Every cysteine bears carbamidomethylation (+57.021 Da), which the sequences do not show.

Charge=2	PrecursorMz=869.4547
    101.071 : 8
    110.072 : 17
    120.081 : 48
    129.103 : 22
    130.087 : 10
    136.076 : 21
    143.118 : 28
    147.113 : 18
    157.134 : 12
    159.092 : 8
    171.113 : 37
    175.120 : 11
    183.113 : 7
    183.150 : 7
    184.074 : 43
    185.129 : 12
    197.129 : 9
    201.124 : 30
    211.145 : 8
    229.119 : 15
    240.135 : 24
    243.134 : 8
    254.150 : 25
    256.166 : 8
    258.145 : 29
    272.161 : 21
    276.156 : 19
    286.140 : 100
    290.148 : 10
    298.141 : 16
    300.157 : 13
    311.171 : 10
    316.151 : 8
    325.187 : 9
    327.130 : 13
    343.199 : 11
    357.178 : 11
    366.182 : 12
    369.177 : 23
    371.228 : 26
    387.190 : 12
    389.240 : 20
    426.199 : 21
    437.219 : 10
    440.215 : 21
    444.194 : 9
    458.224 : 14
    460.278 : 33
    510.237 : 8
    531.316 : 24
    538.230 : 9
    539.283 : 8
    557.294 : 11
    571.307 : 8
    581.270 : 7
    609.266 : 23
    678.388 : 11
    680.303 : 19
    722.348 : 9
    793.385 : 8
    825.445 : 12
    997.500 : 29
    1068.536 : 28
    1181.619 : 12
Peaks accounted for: 147.113 -> y1 | 276.156 -> y2 | 389.240 -> y3 | 460.278 -> y4 | 531.316 -> y5 | 678.388 -> y6 | 825.445 -> y7 | 997.500 -> y9 | 1068.536 -> y10 | 1181.619 -> y11 | 171.113 -> b2 | 286.140 -> b3 | 557.294 -> b6 | 129.103 -> y1-H2O | 130.087 -> y1-NH3 | 371.228 -> y3-H2O | 539.283 -> b6-H2O | 143.118 -> a2 | 258.145 -> a3 | 157.134 -> internal-AL-CO | 183.113 -> internal-LS-H2O | 185.129 -> internal-AL | 201.124 -> internal-LS | 229.119 -> internal-DL | 243.134 -> internal-IE | 254.150 -> internal-LSA-H2O | 256.166 -> internal-ALA | 272.161 -> internal-LSA | 290.148 -> internal-FAA | 298.141 -> internal-DLS-H2O | 300.157 -> internal-ADL | 316.151 -> internal-DLS | 343.199 -> internal-SALA | 357.178 -> internal-LAGD | 366.182 -> internal-FFA | 387.190 -> internal-ADLS | 437.219 -> internal-FFAA | 120.081 -> imm. F
Interpretation: VADLSALAGDFFAAIEK [very strong, 99%]
Modifications: none; Monoisotopic mass: 1736.8985 Da; Intensity explained: 68%; Backbone bonds with an ion: 12 of 16; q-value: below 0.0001; Source protein: Probable vesicular-fusion protein sec17 homolog (B1D1.150, Q9P6A5); Position in protein: 164-180

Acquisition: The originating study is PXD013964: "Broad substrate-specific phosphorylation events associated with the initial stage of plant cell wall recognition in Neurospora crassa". The sample was taken from Neurospora crassa. Sample details: strain: FGSC 2489; genotype: wild type; medium: Vogel's salts, pre-grown on 2% sucrose; treatment: cellobiose; dose: 0.5%; time: 2 minute. Proteins were digested with trypsin. Instrument = Q Exactive.